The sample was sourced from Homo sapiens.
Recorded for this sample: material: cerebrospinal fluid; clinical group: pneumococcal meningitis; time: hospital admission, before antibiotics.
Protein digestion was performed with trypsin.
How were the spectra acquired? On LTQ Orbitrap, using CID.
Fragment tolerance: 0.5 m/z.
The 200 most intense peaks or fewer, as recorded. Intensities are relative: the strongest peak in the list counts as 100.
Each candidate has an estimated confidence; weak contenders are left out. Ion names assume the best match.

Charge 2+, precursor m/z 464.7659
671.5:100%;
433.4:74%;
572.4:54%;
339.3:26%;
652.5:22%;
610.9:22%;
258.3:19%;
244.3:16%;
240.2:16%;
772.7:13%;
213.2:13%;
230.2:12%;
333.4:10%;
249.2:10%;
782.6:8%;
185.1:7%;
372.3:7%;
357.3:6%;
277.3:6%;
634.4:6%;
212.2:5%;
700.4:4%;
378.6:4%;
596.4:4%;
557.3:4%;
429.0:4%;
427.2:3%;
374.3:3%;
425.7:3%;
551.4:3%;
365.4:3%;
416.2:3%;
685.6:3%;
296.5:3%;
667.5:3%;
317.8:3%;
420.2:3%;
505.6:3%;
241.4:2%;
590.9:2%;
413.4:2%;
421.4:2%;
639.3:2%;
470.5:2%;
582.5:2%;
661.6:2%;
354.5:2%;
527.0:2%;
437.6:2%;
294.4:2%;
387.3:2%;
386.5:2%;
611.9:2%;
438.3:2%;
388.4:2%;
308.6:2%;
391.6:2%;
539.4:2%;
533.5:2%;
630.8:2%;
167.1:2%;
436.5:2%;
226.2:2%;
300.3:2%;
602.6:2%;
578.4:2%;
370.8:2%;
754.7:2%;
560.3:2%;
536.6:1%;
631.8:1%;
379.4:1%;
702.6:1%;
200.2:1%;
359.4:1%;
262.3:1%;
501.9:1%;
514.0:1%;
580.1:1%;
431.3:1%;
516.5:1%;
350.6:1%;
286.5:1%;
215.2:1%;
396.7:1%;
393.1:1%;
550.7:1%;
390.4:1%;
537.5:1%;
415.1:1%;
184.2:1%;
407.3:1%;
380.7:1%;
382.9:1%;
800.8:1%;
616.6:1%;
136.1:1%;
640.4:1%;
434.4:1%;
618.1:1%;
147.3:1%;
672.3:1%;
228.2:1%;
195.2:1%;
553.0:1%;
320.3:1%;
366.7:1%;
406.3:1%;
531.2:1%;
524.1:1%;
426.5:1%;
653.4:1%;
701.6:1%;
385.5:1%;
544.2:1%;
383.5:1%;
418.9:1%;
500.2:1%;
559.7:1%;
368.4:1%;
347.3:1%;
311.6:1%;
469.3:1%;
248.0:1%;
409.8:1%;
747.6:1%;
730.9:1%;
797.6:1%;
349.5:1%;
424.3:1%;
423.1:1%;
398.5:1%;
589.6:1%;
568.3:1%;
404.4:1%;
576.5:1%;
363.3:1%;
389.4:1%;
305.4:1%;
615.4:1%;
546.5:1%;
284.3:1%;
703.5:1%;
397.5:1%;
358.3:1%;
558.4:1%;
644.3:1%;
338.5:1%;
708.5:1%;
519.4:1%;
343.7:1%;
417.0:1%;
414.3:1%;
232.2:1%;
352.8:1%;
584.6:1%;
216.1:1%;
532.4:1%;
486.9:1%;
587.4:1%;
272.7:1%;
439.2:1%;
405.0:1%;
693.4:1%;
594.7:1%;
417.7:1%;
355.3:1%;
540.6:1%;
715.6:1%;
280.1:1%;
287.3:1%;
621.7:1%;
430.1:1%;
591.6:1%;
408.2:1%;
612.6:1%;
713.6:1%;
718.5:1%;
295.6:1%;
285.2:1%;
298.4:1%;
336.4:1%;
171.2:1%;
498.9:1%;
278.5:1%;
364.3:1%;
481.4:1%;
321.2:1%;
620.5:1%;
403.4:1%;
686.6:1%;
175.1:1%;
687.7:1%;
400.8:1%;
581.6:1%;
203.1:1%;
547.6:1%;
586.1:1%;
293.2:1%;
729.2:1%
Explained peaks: 244.3 [y2 or b2], 339.3 [b3-H2O or y3-H2O], 572.4 [y5 or b5]
First choice: QDIKSIPK (weak, 60%); or DGAKPLSLK (very weak, 20%)
The evidence is split between these peptides.